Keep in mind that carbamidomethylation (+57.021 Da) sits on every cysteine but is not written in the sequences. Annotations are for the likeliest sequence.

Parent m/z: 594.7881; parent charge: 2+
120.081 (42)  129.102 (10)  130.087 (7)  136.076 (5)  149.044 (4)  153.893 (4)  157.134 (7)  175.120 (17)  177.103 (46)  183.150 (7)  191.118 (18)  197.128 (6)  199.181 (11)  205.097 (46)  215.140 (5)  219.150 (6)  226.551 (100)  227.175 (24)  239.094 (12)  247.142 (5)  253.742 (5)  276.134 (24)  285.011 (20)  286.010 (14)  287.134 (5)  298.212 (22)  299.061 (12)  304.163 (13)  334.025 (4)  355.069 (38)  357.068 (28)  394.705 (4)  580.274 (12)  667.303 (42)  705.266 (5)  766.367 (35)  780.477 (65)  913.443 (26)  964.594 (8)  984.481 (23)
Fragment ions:
mz,ion
175.120,y(1) +R
304.163,y(2) +E
580.274,y(4) +FE
667.303,y(5) +S
766.367,y(6) +V
913.443,y(7) +F
984.481,y(8) +A
205.097,b(2) +GF
276.134,b(3) +A
287.134,y(2)-NH3
177.103,a(2)
219.150,int FV-CO
247.142,int FV
120.081,immonium F
Putative peptide: GFAFVSFEER (prob. 0.99)
Modified residues: none | Molecular formula: C56H77N13O16 | Calculated monoisotopic mass: 1187.5611 Da | Precursor mass error: +0.4 ppm | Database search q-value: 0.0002 | Residues the ladder does not order: G1-F2, F7-E8

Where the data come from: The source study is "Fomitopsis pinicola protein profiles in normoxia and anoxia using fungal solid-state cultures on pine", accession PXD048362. The sample originates from Fomitopsis pinicola. Enzyme: trypsin. Analysis was carried out on Orbitrap Exploris 480.